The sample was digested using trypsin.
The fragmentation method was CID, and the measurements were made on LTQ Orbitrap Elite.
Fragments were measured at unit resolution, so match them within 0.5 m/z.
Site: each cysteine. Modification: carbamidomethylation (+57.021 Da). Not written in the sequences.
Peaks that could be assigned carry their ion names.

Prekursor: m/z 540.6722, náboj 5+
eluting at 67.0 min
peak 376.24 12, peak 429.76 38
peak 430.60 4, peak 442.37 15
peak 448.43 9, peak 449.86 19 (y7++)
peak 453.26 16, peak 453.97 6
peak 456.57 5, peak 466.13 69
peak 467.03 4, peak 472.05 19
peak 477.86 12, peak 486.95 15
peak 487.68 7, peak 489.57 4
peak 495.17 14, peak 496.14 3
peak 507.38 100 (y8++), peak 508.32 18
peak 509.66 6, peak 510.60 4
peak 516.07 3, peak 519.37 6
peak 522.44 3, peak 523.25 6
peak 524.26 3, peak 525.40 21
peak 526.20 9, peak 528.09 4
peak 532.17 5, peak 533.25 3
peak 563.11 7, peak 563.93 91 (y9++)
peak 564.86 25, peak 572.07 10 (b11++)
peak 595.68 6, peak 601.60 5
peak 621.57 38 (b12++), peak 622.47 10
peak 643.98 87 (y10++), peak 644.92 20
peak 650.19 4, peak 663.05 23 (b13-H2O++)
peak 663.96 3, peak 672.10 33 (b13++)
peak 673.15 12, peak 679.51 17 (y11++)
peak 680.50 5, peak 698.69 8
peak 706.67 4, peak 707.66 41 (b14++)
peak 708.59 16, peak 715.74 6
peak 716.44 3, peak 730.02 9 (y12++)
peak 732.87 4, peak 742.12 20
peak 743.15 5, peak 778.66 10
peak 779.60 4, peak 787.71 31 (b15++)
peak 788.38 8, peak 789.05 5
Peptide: LGLKEGRPFSGVTACLDFCAHAHR
Reliability: probable, 90%
Other possibilities: none
Modified residues: only the fixed ones
Monoisotopic mass: 2698.3220 Da
Precursor mass error: +1.0 ppm
Explained intensity: 48%
Backbone bonds with an ion: 7 of 23
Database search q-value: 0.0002
Source protein: Methylcytosine dioxygenase TET2 (TET2, Q6N021)
Protein positions: 1360-1383
Protein's organism: Homo sapiens
Residues whose order the peaks leave open: L1-G11, F18-R24